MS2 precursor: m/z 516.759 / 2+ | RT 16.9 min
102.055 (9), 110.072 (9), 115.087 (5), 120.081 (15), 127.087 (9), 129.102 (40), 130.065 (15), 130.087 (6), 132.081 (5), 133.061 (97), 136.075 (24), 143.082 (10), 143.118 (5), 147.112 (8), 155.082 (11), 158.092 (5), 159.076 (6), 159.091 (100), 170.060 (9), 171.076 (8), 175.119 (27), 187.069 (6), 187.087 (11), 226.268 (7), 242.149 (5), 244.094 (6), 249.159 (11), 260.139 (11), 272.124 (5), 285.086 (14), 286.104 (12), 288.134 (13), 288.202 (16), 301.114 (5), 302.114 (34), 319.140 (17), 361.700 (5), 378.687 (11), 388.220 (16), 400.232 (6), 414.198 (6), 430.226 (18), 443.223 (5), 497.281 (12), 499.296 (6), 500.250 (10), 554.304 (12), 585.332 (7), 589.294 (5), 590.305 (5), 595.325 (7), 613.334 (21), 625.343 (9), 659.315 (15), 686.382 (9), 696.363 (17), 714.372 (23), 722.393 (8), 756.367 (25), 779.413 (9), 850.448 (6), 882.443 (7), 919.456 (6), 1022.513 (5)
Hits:
  KANEGLTWN (confidence 0.99)
Calculated mass: 1031.5036 Da
Share of listed intensity explained: 42%
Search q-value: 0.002
Neutral mass: 1031.503 Da
Order not fixed by the main ion series: K1-E4
Peak annotations: 133.061 = y1, 319.140 = y2, 443.223 = b4, 500.250 = b5, 613.334 = b6, 714.372 = b7, 302.114 = y2-NH3, 595.325 = b6-H2O, 696.363 = b7-H2O, 882.443 = b8-H2O, 585.332 = a6, 686.382 = a7, 301.114 = internal NEG, 414.198 = internal NEGL, 102.055 = imm(E), 159.091 = imm(W)

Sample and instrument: Proteolysis was carried out with trypsin. Instrument used: Orbitrap Exploris 480.